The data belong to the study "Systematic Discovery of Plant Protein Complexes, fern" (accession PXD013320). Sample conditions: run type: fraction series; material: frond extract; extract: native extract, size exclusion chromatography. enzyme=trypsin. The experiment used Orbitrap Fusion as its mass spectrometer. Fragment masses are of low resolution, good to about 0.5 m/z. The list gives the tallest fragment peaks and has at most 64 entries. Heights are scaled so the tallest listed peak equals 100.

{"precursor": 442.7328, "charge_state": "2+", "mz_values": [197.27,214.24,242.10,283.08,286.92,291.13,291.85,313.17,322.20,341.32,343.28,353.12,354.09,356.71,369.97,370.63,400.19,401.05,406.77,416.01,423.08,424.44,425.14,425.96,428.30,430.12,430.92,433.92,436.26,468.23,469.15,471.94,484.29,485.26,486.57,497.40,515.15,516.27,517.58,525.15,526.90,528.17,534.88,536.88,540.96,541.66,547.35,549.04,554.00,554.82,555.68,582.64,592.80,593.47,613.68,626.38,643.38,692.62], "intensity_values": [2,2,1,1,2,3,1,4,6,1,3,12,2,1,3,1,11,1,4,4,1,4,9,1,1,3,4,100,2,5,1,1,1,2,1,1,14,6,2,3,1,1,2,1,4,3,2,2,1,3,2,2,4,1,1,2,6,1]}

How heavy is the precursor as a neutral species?
Multiplying (m/z − 1.00728) by 2 gives a neutral mass of 883.451 Da.

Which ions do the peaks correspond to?
y6(2+) at 322.20; y3 at 343.28; b3-NH3 at 353.12; b3-NH3+i at 354.09; y4 at 400.19; y4+i at 401.05; precursor-H2O(2+) at 433.92; b4-NH3 at 468.23; b4-NH3+i at 469.15; y5 at 515.15; y5+i at 516.27; b5-NH3 at 525.15; y6 at 643.38

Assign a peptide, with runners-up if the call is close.
QIQDGPAR (prob. 0.98)

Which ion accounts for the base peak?
Assignment for m/z 433.92: precursor-H2O(2+), i.e. the whole peptide after loss of water.

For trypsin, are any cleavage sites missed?
No missed sites.

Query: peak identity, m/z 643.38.
The m/z 643.38 peak is y6, meaning the last 6 residues (QDGPAR), charge 1+.

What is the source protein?
Aminomethyltransferase (KP509_22G062500, A0A8T2S6V1), residues 325 to 332.